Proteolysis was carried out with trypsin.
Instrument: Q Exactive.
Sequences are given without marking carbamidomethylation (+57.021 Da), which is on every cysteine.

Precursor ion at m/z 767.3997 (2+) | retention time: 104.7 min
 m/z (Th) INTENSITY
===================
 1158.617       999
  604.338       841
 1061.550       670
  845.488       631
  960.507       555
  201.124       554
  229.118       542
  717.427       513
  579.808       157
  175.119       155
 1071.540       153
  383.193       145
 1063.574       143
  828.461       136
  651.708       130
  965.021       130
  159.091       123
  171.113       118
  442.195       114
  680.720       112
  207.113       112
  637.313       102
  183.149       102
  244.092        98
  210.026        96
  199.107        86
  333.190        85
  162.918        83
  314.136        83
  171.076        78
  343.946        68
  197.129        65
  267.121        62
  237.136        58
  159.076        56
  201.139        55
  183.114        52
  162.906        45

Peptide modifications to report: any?
No modification to report.

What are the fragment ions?
y1 +R 175.119
y3 +TG 333.190
y6 +SAL 604.338
y7 +L 717.427
y8 +Q 845.488
y9 +D 960.507
y10 +T 1061.550
y11 +P 1158.617
y11²⁺ 579.808
b2 +VE 229.118
y8-NH3 828.461
a2 201.124
internal SA 159.076
internal PT-CO 171.113
internal PT 199.107
internal DQ 244.092
internal PTD 314.136
internal PTDQ 442.195

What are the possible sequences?
VEFPTDQLSALTGR, probability 0.99

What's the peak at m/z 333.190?
The peak at m/z 333.190 comes from y3, that is, the last 3 residues (TGR), charge 1+.

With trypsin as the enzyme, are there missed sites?
None were missed.

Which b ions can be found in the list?
b2.